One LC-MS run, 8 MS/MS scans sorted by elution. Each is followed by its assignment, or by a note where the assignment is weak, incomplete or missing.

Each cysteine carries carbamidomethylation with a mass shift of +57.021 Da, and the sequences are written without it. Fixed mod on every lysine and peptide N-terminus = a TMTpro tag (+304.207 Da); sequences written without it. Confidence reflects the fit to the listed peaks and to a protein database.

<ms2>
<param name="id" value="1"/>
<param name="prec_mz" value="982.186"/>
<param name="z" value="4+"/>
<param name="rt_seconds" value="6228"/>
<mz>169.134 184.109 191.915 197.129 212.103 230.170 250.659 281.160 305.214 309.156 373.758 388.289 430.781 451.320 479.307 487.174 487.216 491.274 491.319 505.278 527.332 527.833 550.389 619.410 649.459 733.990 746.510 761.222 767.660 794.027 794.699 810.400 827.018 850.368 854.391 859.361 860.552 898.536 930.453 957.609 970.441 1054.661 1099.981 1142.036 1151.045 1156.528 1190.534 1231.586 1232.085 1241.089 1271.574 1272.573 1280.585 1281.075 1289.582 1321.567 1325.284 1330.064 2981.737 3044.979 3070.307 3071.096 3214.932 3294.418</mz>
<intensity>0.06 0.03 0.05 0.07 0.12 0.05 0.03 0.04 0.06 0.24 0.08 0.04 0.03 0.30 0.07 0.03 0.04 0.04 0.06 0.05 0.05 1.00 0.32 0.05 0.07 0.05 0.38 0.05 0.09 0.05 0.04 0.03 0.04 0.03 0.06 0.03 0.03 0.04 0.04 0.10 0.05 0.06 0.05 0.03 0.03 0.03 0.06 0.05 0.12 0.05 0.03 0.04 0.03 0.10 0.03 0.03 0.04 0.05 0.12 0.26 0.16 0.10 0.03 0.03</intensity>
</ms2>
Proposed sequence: QKSNS(ph)QCDS(ph)HDEEIS(ph)PT(ph)PPNPVVK (20%); alternatively QKS(ph)NS(ph)QCDS(ph)HDEEIS(ph)PTPPNPVVK (20%); alternatively QKS(ph)NSQCDS(ph)HDEEIS(ph)PT(ph)PPNPVVK (20%); alternatively QKS(ph)NS(ph)QCDSHDEEIS(ph)PT(ph)PPNPVVK (15%)
Precursor neutral mass: 3924.715 Da
Interpreted peaks for the first candidate: 451.320 = y1 | 550.389 = y2 | 649.459 = y3 | 746.510 = y4 | 373.758 = y4++ | 860.552 = y5 | 430.781 = y5++ | 957.609 = y6 | 479.307 = y6++ | 1054.661 = y7 | 527.833 = y7++ | 169.134 = PV-CO internal | 184.109 = PN-CO internal | 197.129 = PV internal | 212.103 = PN internal | 309.156 = PPN internal | 505.278 = PPNPV internal | 305.214 = whole tag

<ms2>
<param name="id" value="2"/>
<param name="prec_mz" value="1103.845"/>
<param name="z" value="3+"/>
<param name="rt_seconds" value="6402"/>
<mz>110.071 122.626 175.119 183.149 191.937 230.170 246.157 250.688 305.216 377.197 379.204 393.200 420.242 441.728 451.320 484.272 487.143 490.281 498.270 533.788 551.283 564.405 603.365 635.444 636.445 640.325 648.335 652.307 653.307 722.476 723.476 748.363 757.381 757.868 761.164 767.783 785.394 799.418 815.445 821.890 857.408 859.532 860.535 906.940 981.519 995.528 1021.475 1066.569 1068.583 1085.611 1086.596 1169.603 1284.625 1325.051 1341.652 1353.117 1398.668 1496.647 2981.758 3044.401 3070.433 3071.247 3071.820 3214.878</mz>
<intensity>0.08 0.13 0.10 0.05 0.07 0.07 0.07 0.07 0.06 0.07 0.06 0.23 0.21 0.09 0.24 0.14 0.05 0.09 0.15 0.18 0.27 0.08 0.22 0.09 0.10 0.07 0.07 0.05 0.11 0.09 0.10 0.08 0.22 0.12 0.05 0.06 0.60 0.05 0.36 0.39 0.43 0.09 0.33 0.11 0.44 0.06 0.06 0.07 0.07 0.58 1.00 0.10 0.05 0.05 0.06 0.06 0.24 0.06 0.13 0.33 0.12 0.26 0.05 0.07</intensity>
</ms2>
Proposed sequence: DMPHPLAGSSSEEAVGGDSTPS(ph)PDLLMAR as its M+1 isotope (98%)
Chemical formula: C129[13C]7H220N35[15N]2O52PS2 | Matched intensity: 50% | Bonds covered: 17 of 28 | From protein: Sorting nexin-30 (Snx30, Q8CE50) | Precursor neutral mass: 3308.513 Da (M+1 peak)
Interpreted peaks: 175.119 = y1 | 246.157 = y2 | 377.197 = y3 | 490.281 = y4 | 603.365 = y5 | 815.445 = y7 | 1496.647 = y14 | 420.242 = b1 | 551.283 = b2 | 648.335 = b3 | 785.394 = b4 | 393.200 = b4++ | 441.728 = b5++ | 995.528 = b6 | 498.270 = b6++ | 1066.569 = b7 | 533.788 = b7++ | 821.890 = b13++ | 857.408 = b14++ | 906.940 = b15++ | 1021.475 = b18++ | 981.519 = y9-H3PO4 | 1169.603 = y11-H3PO4 | 1284.625 = y12-H3PO4 | 1341.652 = y13-H3PO4 | 1398.668 = y14-H3PO4 | 640.325 = b10-H2O++ | 748.363 = b12-H2O++ | 110.071 = imm. H | 305.216 = whole tag

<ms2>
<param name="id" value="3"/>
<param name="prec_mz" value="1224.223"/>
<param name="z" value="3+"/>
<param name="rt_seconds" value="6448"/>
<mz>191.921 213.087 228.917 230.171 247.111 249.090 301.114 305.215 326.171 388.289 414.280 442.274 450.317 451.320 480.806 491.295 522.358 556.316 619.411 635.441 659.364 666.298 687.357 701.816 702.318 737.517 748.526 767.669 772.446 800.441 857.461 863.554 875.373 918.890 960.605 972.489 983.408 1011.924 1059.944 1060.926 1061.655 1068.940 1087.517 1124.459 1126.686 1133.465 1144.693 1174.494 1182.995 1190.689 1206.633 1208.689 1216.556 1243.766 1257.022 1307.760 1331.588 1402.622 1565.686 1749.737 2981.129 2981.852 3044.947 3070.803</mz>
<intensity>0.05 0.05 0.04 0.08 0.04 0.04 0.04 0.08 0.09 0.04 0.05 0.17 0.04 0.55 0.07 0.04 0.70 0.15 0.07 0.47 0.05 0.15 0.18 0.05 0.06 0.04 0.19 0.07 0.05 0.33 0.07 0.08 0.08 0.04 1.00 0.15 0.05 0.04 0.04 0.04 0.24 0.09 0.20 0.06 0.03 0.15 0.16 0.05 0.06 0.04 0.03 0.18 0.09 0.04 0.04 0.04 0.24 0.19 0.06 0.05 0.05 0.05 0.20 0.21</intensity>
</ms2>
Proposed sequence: HNMIGDDEDAYS(ph)DSEGNEVM(ox)TPDILAK (95%)
Chemical formula: C138[13C]14H239N34[15N]4O60PS2 | Matched intensity: 84% | Bonds covered: 20 of 26 | Precursor neutral mass: 3669.647 Da
Interpreted peaks: 451.320 = y1 | 522.358 = y2 | 635.441 = y3 | 748.526 = y4 | 863.554 = y5 | 960.605 = y6 | 480.806 = y6++ | 1061.655 = y7 | 1208.689 = y8 | 1307.760 = y9 | 442.274 = b1 | 556.316 = b2 | 687.357 = b3 | 800.441 = b4 | 857.461 = b5 | 972.489 = b6 | 1087.517 = b7 | 1216.556 = b8 | 1331.588 = b9 | 666.298 = b9++ | 1402.622 = b10 | 701.816 = b10++ | 1565.686 = b11 | 1144.693 = y8-CH4SO | 1190.689 = y8-H2O | 1243.766 = y9-CH4SO | 1749.737 = b13-H3PO4 | 875.373 = b13-H3PO4++ | 918.890 = b14-H3PO4++ | 983.408 = b15-H3PO4++ | 1011.924 = b16-H3PO4++ | 1068.940 = b17-H3PO4++ | 1133.465 = b18-H3PO4++ | 1182.995 = b19-H3PO4++ | 414.280 = a1 | 659.364 = a3 | 772.446 = a4 | 213.087 = PD internal | 247.111 = VM(ox) internal | 249.090 = M(ox)T internal | 301.114 = EGN internal | 326.171 = PDI internal | 305.215 = whole tag | 702.318 = b10++ isotope

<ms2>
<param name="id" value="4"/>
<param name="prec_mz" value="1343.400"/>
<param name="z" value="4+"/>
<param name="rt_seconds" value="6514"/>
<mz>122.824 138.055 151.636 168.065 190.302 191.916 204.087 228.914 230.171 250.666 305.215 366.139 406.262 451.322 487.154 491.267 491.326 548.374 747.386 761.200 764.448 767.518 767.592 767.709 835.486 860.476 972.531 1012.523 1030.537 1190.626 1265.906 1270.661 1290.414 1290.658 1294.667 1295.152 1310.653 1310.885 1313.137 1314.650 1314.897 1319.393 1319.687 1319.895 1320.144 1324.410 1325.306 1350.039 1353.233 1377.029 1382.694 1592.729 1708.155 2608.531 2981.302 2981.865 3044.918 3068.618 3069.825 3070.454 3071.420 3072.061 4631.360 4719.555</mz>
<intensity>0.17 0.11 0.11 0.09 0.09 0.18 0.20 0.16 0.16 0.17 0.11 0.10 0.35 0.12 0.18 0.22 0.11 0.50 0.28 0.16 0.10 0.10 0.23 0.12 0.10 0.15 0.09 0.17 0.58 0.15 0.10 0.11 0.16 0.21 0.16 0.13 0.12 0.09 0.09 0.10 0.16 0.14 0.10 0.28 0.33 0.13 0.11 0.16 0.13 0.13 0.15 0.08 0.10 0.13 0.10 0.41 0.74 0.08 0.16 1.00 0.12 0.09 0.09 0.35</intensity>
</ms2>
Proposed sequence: TPEDIST(ph)PPEGTKPCLQT(ph)PVTSERGS(ph)PIVQEPEEASEPK (25%); alternatively TPEDIS(ph)TPPEGTKPCLQT(ph)PVTSERGS(ph)PIVQEPEEASEPK (10%); alternatively TPEDIST(ph)PPEGTKPCLQTPVTS(ph)ERGS(ph)PIVQEPEEASEPK (10%); alternatively TPEDIST(ph)PPEGTKPCLQT(ph)PVTS(ph)ERGSPIVQEPEEASEPK (5%)
Precursor neutral mass: 5369.571 Da
Interpreted peaks for the first candidate: 451.322 = y1 | 548.374 = y2 | 764.448 = y4 | 835.486 = y5 | 1190.626 = y8 | 406.262 = b1 | 747.386 = b4 | 860.476 = b5 | 1030.537 = b7-H3PO4 | 972.531 = b13-H3PO4++ | 1012.523 = b13-H2O++ | 305.215 = whole tag

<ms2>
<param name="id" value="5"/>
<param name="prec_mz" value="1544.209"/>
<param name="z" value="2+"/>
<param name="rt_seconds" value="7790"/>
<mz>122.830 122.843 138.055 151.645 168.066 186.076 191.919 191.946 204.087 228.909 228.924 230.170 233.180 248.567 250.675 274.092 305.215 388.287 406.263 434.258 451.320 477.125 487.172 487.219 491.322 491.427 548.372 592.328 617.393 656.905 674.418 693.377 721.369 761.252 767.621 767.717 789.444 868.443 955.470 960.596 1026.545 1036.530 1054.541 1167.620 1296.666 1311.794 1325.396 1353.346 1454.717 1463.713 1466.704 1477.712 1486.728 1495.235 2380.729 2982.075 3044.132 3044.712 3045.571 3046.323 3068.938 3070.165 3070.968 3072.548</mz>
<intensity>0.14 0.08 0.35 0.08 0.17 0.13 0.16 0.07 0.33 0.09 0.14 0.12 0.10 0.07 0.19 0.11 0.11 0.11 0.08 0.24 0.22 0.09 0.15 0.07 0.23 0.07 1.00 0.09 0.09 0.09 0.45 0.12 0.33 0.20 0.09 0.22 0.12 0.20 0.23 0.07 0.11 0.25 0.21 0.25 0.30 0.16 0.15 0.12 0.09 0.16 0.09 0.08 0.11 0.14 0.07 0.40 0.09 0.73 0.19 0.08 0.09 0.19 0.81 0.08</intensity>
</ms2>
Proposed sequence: ESAEFSVLEYSEM(ox)GSSFNGS(ph)PK as its M+1 isotope (98%)
Chemical formula: C119[13C]14H203N26[15N]4O49PS | Matched intensity: 36% | Bonds covered: 10 of 21 | From protein: Reticulon-4 (Rtn4, Q99P72) | Precursor neutral mass: 3086.403 Da (M+1 peak)
Interpreted peaks: 451.320 = y1 | 548.372 = y2 | 434.258 = b1 | 592.328 = b3 | 721.369 = b4 | 868.443 = b5 | 955.470 = b6 | 1054.541 = b7 | 1167.620 = b8 | 1296.666 = b9 | 617.393 = y3-H3PO4 | 674.418 = y4-H3PO4 | 1036.530 = b7-H2O | 406.263 = a1 | 693.377 = a4 | 1026.545 = a7 | 305.215 = whole tag

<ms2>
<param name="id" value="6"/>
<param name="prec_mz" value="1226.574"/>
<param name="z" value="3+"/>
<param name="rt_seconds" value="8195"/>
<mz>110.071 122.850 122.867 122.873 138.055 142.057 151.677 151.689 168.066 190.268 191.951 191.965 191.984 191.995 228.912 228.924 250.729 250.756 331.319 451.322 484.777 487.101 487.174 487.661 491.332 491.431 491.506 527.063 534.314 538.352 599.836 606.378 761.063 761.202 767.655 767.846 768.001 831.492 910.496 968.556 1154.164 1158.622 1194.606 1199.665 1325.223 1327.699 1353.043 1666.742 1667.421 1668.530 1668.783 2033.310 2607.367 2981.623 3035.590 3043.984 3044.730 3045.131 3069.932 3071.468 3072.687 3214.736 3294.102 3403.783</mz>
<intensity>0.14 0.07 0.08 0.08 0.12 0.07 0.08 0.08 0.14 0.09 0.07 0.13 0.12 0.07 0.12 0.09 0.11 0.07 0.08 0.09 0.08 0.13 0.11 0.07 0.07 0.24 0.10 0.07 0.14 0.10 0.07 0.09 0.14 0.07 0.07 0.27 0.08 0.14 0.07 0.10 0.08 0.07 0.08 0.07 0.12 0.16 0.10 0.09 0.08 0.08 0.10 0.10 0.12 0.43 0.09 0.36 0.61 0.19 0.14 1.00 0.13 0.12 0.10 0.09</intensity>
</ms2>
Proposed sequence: TSLPQHVMEPPVGAAAAGTS(ph)GSS(ph)LDS(ph)FSK (15%); alternatively TSLPQHVMEPPVGAAAAGTS(ph)GS(ph)SLDS(ph)FSK (10%); alternatively TSLPQHVMEPPVGAAAAGTSGS(ph)S(ph)LDS(ph)FSK (10%); alternatively TSLPQHVMEPPVGAAAAGTS(ph)GS(ph)S(ph)LDSFSK (10%)
Precursor neutral mass: 3676.700 Da
Interpreted peaks for the first candidate: 451.322 = y1 | 538.352 = y2 | 606.378 = b3 | 831.492 = b5 | 968.556 = b6 | 484.777 = b6++ | 534.314 = b7++ | 599.836 = b8++ | 1327.699 = b9 | 910.496 = b15++ | 110.071 = imm. H

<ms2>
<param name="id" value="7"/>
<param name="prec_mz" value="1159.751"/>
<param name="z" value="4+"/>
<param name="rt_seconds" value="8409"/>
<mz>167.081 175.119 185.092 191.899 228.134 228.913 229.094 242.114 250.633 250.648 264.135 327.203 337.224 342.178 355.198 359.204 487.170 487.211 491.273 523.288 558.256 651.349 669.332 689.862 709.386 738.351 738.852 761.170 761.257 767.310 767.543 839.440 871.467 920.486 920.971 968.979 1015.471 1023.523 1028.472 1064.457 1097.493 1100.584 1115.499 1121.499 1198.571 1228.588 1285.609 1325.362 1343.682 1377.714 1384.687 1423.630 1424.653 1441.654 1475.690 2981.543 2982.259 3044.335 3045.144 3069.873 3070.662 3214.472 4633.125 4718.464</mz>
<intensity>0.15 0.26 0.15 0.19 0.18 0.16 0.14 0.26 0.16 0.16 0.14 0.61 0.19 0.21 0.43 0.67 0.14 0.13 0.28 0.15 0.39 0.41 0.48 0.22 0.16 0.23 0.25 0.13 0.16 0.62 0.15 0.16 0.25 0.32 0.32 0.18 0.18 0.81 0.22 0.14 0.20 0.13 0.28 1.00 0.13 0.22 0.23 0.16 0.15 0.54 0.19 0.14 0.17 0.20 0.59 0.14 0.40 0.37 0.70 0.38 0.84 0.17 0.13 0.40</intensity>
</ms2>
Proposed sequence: SMQFDDSIGVLQANSQGFT(ph)PPGMDRSS(ph)PDNS(ph)PVHGM(ox)LR (20%); alternatively SMQFDDSIGVLQANSQGFT(ph)PPGMDRS(ph)SPDNS(ph)PVHGM(ox)LR (10%); alternatively SMQFDDSIGVLQANS(ph)QGFTPPGMDRSS(ph)PDNS(ph)PVHGM(ox)LR (10%); alternatively SMQFDDSIGVLQANS(ph)QGFTPPGMDRS(ph)SPDNS(ph)PVHGM(ox)LR (5%)
Precursor neutral mass: 4634.975 Da
Interpreted peaks for the first candidate: 175.119 = y1 | 523.288 = b2 | 651.349 = b3 | 1028.472 = b6 | 1115.499 = b7 | 1228.588 = b8 | 1285.609 = b9 | 1384.687 = b10 | 1064.457 = y19-H3PO4++ | 1097.493 = b7-H2O

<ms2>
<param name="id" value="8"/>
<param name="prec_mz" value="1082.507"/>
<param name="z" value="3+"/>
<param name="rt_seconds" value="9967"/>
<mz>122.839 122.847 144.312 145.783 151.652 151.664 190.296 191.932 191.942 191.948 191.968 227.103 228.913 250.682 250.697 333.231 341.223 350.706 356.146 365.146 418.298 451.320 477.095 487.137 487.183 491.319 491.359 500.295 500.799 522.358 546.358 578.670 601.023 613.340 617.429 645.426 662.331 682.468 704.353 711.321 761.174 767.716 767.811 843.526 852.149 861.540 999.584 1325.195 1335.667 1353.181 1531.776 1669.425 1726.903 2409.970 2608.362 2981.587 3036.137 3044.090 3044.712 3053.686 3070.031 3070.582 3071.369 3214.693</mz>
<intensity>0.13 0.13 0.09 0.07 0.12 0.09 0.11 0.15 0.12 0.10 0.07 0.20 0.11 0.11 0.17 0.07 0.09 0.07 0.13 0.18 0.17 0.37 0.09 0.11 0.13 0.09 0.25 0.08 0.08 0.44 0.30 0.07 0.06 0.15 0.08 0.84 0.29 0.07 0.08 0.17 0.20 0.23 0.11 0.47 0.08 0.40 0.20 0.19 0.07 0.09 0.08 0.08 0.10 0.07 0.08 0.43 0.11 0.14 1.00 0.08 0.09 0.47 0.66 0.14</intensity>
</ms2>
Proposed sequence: LQVPTPEEMSNLT(ph)PES(ph)S(ph)PELAK (45%); alternatively LQVPTPEEMS(ph)NLTPES(ph)S(ph)PELAK (30%)
Precursor neutral mass: 3244.499 Da
Interpreted peaks for the first candidate: 451.320 = y1 | 522.358 = y2 | 861.540 = y5 | 711.321 = y9++ | 418.298 = b1 | 546.358 = b2 | 645.426 = b3 | 843.526 = b5 | 662.331 = y9-H3PO4++ | 1726.903 = b13-H3PO4 | 617.429 = a3 | 356.146 = PEE internal | 487.183 = PEEM internal

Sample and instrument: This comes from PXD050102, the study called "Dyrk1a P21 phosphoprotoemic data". Organism: Mus musculus. Whole brains snap-frozen, trypsin-digested, fractionated by solid-phase extraction; phosphopeptides enriched by site-specific antibody immunoaffinity (protein A beads); LC-MS/MS on Orbitrap Fusion. Conditions of this sample: material: whole brain; time: postnatal day 21; extract: phosphopeptide immunoaffinity enrichment. Cleaved with trypsin. Spectra from Orbitrap Fusion, fragmentation method HCD.